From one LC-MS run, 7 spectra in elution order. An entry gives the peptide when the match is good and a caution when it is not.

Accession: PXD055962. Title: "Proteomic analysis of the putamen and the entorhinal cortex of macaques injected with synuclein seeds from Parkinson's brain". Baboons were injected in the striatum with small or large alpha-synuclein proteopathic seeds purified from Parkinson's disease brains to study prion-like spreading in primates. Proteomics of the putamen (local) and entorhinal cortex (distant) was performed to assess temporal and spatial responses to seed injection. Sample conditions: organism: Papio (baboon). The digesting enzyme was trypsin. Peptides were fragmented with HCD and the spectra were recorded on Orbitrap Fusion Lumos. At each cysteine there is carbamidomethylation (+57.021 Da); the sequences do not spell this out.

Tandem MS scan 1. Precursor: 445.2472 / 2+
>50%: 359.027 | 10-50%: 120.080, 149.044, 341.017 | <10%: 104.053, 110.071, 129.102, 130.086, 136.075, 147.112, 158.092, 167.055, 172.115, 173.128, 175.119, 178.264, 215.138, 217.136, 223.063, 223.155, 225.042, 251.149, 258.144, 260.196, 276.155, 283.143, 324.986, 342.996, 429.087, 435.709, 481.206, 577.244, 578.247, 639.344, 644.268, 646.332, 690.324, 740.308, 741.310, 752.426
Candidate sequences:
#1 HIYLSTR (fairly high, 90%)
Precursor error: -2.1 ppm; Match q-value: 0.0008; Protein: NADH-cytochrome b5 reductase (CYB5R1, A0A2I3MEC6); Position in protein: 173-179
Peak annotations: 136.075 (Y immonium); 639.344 (y5); 110.071 (H immonium); 223.155 (a2); 752.426 (y6); 251.149 (b2); 175.119 (y1); 158.092 (y1-NH3)

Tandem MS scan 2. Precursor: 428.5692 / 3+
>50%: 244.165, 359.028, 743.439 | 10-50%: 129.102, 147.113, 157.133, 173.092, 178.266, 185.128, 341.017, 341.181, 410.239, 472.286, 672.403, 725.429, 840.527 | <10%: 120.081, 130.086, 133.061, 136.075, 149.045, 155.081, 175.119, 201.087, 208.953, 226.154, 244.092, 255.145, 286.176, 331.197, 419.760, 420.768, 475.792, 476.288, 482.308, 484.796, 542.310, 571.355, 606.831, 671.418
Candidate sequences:
#1 AEDQPIRDVLK (fairly high, 90%)
Precursor error: -1.8 ppm; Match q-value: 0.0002; Protein: Leucine-rich PPR motif-containing protein, mitochondrial (LRPPRC, A0A096N260); Position in protein: 737-747
Peak annotations: 173.092 (a2); 840.527 (y7); 129.102 (y1-H2O); 147.113 (y1); 420.768 (y7(2+)); 542.310 (y9(2+)); 130.086 (y1-NH3); 606.831 (y10(2+)); 475.792 (y8-H2O(2+)); 476.288 (y8-NH3(2+)); 201.087 (b2); 484.796 (y8(2+))

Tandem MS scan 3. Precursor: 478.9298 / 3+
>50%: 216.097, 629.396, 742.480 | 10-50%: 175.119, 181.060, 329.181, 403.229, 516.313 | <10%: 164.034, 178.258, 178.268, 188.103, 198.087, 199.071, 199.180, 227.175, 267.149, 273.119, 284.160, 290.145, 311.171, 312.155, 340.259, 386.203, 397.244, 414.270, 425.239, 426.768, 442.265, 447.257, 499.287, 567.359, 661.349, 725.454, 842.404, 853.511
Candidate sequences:
#1 SRLPLLAVCDYK (low, 60%)
Peak annotations: 567.359 (b5)
Apparently also in the isolation window: SQLLILDR/2 at m/z 479.29, with 175.119 (y1); 216.097 (b2); 290.145 (y2); 329.181 (b3); 403.229 (y3); 442.265 (b4); 516.313 (y4); 629.396 (y5); 742.480 (y6)

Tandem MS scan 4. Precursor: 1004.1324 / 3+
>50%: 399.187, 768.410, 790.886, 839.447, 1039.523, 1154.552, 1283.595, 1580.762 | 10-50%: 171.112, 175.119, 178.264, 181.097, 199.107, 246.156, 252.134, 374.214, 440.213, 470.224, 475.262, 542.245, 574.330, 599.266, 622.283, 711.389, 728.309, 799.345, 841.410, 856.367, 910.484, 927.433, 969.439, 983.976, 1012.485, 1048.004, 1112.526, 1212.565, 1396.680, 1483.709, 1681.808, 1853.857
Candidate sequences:
#1 STPTAEAEEAGIGDTPSLEDEAAGHVTQAR (high, 99%)
Precursor error: -1.5 ppm; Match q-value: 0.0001; Protein: Microtubule-associated protein (MAPT, A0A2I3LEF7); Position in protein: 68-97
Peak annotations: 1580.762 (y15); 768.410 (y7); 790.886 (y15(2+)); 1283.595 (y12); 839.447 (y8); 1154.552 (y11); 1039.523 (y10); 399.187 (int. PTAE); 927.433 (y18(2+)); 910.484 (y9); 475.262 (y4); 1012.485 (y20(2+)); 841.410 (y16(2+)); 574.330 (y5); 1048.004 (y21(2+)); 1853.857 (y18); 711.389 (y6); 470.224 (int. PTAEA); 199.107 (int. TP); 599.266 (int. PTAEAE); 1483.709 (y14); 1681.808 (y16); 175.119 (y1); 181.097 (int. TP-H2O); 1212.565 (y24(2+)); 1396.680 (y13); 1112.526 (y22(2+)); 246.156 (y2); 171.112 (int. GI); 983.976 (y19(2+)); 374.214 (y3); 440.213 (b5-H2O); 542.245 (int. PSLED)

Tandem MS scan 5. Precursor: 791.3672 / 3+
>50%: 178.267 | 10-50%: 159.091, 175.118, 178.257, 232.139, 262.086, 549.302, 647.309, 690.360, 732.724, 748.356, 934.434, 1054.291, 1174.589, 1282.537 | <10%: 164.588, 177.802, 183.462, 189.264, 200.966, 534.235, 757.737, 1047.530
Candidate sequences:
#1 VNNAQWDAPEEALWTTQADGR (fairly high, 90%)
Precursor error: -1.3 ppm; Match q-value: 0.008; Protein: Long-chain-fatty-acid--CoA ligase ACSBG1 (ACSBG1, A0A8I5R9E9); Position in protein: 104-124
Peak annotations: 934.434 (y8); 748.356 (y7); 159.091 (W immonium); 647.309 (y6); 175.118 (y1); 232.139 (y2)

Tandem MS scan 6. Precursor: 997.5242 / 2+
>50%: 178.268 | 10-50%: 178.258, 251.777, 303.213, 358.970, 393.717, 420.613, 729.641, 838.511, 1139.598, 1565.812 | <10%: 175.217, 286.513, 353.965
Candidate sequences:
#1 VLDTPLSEGDEPATLLAPR (low, 60%)
Peak annotations: 1565.812 (y15); 1139.598 (y11); 838.511 (y8)

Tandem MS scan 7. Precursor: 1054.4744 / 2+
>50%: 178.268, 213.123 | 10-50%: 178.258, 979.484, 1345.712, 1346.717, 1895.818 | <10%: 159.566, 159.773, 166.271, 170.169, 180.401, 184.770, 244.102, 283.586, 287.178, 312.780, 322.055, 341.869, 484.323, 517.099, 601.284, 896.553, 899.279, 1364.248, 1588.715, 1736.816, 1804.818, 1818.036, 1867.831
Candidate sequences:
#1 ISAEEALQHPYFSDFCPP (low, 60%)
Peak annotations: 213.123 (y2); 979.484 (b9); 1895.818 (b16); 1867.831 (a16); 1588.715 (b14); 601.284 (b6)